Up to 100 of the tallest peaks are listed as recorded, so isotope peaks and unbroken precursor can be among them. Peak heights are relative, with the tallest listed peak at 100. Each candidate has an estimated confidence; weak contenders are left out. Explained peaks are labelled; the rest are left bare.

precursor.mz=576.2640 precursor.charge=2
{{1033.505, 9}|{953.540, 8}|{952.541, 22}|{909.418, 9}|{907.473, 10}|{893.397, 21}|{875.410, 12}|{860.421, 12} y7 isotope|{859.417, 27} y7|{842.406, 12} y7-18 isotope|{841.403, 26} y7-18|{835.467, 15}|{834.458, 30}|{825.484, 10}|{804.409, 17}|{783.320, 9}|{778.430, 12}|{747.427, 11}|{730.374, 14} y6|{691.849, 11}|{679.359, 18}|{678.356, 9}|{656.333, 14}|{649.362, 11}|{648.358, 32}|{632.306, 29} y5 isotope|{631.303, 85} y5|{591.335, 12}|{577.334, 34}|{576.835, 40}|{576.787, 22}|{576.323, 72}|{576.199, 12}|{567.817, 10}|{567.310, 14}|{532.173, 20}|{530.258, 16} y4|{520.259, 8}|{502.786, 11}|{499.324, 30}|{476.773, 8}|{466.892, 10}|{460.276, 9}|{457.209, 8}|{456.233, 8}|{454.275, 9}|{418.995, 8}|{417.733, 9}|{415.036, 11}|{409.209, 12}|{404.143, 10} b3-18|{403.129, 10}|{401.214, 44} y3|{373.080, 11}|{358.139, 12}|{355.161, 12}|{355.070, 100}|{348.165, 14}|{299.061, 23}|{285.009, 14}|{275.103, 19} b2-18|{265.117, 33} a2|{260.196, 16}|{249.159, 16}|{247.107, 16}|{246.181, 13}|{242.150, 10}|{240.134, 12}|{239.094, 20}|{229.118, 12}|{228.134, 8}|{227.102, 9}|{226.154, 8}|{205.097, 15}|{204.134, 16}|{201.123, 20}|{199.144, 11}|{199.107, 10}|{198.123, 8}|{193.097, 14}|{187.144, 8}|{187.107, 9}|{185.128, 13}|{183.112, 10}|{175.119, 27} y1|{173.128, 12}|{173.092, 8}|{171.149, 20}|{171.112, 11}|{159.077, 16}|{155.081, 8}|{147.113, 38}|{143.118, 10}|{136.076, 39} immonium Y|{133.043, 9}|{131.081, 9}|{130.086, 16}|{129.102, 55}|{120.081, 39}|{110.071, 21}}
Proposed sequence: EYT(fo)VTEPER
Match probability: 0.90
PTMs: formylation on T3
Monoisotopic mass: 1150.5142 Da
Mass error: -0.7 ppm
Explained intensity: 22%
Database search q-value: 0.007
Source protein: Nidogen-1 (NID1, P14543)
Neutral mass: 1150.513 Da

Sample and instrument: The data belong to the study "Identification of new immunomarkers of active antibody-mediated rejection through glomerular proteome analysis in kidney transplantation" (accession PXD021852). Organism(s): Homo sapiens. Conditions of this sample: material: laser-microdissected glomeruli from FFPE kidney allograft biopsy. Enzyme: trypsin. Acquisition was done on Orbitrap Fusion Lumos.